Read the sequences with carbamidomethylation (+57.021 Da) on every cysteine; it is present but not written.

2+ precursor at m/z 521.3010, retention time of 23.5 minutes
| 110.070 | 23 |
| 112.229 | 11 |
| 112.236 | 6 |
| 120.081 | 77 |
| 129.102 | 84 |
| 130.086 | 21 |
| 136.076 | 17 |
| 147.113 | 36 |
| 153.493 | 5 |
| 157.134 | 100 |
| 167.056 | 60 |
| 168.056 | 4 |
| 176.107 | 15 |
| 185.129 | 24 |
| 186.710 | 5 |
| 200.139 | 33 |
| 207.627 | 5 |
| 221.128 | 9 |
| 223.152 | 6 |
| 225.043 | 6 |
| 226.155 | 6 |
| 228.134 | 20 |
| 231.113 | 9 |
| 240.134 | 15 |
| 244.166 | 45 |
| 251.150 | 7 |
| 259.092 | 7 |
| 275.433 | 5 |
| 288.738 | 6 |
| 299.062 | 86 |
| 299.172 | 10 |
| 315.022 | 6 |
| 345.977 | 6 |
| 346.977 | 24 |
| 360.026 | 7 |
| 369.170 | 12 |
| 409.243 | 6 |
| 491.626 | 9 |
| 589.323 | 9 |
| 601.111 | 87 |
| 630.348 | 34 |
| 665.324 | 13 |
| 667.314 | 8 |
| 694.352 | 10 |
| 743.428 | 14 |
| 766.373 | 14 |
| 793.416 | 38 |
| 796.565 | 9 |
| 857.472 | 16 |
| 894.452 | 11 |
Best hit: ALNIEEKPK
Reliability: very high, 99%
Other possibilities: none found
Modified residues: none | Elemental formula: C46H80N12O15 | Calculated mass: 1040.5866 Da | Explained intensity: 36%
Marked peaks:
m/z 147.113: y1
m/z 244.166: y2
m/z 630.348: y5
m/z 743.428: y6
m/z 857.472: y7
m/z 185.129: b2
m/z 299.172: b3
m/z 129.102: y1-H2O
m/z 130.086: y1-NH3
m/z 226.155: y2-H2O
m/z 157.134: a2

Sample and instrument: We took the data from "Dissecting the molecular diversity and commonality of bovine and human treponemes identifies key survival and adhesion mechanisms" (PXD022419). Experimental condition: organism: Treponema pedis; material: cell pellet. Digestion: trypsin. MS/MS acquired on Q Exactive.